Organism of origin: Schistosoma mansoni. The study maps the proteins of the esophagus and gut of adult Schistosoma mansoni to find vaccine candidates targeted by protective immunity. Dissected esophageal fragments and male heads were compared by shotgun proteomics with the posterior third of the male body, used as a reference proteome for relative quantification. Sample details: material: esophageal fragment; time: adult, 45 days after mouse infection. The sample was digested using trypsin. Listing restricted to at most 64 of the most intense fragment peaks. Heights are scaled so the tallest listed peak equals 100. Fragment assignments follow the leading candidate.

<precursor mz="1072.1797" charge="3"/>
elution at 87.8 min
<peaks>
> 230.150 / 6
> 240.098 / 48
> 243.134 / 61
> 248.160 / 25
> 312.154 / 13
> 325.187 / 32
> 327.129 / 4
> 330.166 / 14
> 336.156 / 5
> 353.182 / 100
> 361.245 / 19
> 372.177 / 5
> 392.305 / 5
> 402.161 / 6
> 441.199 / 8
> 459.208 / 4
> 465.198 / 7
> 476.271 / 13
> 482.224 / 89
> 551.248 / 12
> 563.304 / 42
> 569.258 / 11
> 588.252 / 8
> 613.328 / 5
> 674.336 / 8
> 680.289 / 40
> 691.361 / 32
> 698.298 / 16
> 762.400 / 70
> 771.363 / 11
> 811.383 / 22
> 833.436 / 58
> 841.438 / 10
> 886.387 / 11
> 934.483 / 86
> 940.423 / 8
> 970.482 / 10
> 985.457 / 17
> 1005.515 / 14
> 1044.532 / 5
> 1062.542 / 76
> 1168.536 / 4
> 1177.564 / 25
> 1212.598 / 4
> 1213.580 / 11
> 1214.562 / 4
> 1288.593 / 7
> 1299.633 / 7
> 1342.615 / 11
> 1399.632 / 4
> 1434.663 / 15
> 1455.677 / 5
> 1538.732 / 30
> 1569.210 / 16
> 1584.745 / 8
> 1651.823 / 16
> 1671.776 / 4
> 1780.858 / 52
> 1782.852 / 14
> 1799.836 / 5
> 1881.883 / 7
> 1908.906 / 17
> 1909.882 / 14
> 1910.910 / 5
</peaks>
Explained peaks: 248.160 y(2)+ +TK, 361.245 y(3)+ +L, 476.271 y(4)+ +D, 563.304 y(5)+ +S, 691.361 y(6)+ +Q, 762.400 y(7)+ +A, 833.436 y(8)+ +A, 934.483 y(9)+ +T, 1005.515 y(10)+ +A, 1062.542 y(11)+ +G, 1177.564 y(12)+ +D, 1434.663 y(14)+ +EQ, 240.098 b(2)+ +[-17.0265]-QQ, 353.182 b(3)+ +L, 482.224 b(4)+ +E, 569.258 b(5)+ +S, 698.298 b(6)+ +E, 811.383 b(7)+ +L, 940.423 b(8)+ +E, 1168.536 b(10)+ +EV, 1538.732 b(13)+ +VDR, 1651.823 b(14)+ +L, 1780.858 b(15)+ +E, 230.150 y(2)-H2O+, 674.336 y(6)-NH3+, 1044.532 y(11)-H2O+, 1288.593 y(13)-NH3+, 336.156 b(3)-NH3+, 465.198 b(4)-NH3+, 551.248 b(5)-H2O+, 680.289 b(6)-H2O+, 325.187 a(3)+, 243.134 int(LE), 312.154 int(LES-H2O), 330.166 int(LES), 372.177 int(ELE), 402.161 int(AQSD), 459.208 int(LESE)
Peptide candidates:
- [-17.0265]-QQLESELEEVVDRLEEQDGATAAQSDLTK, secure, 99%
Elemental formula: C133H216N36O56 | Calculated monoisotopic mass: 3213.5161 Da | Explained intensity: 83%